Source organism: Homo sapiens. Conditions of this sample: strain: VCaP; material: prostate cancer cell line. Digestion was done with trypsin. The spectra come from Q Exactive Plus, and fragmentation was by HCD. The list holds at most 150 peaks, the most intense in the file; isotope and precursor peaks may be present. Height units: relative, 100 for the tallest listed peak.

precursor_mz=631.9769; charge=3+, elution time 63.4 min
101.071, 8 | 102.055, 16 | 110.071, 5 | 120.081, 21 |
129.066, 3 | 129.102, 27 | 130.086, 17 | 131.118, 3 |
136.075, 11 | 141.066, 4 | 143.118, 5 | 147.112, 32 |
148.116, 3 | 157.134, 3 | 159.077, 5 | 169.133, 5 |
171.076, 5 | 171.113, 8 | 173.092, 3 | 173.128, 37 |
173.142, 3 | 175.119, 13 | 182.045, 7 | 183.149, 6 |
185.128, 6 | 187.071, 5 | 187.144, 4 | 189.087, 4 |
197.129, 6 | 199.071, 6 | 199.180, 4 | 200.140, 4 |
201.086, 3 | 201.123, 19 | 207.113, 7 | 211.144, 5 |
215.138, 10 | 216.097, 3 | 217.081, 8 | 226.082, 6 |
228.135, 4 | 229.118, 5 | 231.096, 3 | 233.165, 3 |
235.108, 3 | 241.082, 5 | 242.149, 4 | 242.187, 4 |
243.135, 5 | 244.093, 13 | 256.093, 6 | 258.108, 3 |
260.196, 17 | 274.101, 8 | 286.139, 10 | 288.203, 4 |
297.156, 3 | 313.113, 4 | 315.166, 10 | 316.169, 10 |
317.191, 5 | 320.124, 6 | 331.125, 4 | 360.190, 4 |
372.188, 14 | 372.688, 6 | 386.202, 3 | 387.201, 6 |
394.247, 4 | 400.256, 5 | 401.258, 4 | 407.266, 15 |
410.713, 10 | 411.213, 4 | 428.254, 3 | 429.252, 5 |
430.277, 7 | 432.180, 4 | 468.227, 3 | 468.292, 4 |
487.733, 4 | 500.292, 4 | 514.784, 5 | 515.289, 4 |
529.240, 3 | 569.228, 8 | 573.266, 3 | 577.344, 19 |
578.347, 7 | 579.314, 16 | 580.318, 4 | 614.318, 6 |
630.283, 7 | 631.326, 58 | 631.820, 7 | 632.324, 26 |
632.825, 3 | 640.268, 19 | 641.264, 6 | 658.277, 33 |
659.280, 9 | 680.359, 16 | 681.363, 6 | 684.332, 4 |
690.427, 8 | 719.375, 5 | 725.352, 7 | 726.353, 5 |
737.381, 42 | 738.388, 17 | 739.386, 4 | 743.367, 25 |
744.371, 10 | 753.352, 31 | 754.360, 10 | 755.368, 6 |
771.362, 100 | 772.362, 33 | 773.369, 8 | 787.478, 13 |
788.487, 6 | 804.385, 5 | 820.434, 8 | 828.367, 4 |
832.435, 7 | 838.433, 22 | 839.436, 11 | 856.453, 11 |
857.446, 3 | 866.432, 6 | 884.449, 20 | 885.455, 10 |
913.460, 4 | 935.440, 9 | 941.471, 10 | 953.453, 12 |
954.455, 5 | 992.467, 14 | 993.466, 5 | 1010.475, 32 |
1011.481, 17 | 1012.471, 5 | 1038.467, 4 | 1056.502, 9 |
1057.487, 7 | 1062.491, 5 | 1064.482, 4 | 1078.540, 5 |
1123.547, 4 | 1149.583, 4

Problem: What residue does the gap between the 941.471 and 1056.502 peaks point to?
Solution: Here the gap is 115.031, a match for aspartate (D) with its residue mass of 115.027.

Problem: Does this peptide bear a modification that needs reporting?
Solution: No modification to report.

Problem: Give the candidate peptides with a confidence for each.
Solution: EGDREALLGDTGTGDFLK (99%)

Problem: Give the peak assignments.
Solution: y1 at 147.112, y2 at 260.196, y3 at 407.266, y5 at 579.314, y6 at 680.359, y7 at 737.381, y8 at 838.433, y9 at 953.453, y10 at 1010.475, y11 at 1123.547, b2 at 187.071, b6 at 658.277, b7 at 771.362, b8 at 884.449, b9 at 941.471, b10 at 1056.502, y1-H2O at 129.102, y1-NH3 at 130.086, y2-H2O at 242.187, y7-H2O at 719.375, y7-H2O^2 at 360.190, y8-H2O^2 at 410.713, y9-H2O at 935.440, y9-H2O^2 at 468.227, y10-H2O at 992.467, b5-H2O at 569.228, b6-H2O at 640.268, b7-H2O at 753.352, b8-H2O at 866.432, a1 at 102.055, a2 at 159.077, a3 at 274.101, a6 at 630.283, a7 at 743.367, a8 at 856.453, int. LG-CO at 143.118, int. AL-CO at 157.134, int. LG at 171.113, int. EA-CO at 173.092, int. AL at 185.128, int. DT-CO at 189.087, int. DT-H2O at 199.071, int. EA at 201.086, int. GTG at 216.097, int. DT at 217.081, int. LGD at 286.139, int. GDF at 320.124, int. GDTG at 331.125, imm F at 120.081, y1 13C at 148.116, y8-H2O^2 13C at 411.213, y5 13C at 580.318, b6 13C at 659.280, y6 13C at 681.363, y7 13C at 738.388, y7 13C2 at 739.386, a7 13C at 744.371, b7-H2O 13C at 754.360, b7-H2O 13C2 at 755.368, b7 13C at 772.362, b7 13C2 at 773.369, y8 13C at 839.436, b8 13C at 885.455, y9 13C at 954.455, y10-H2O 13C at 993.466, y10 13C at 1011.481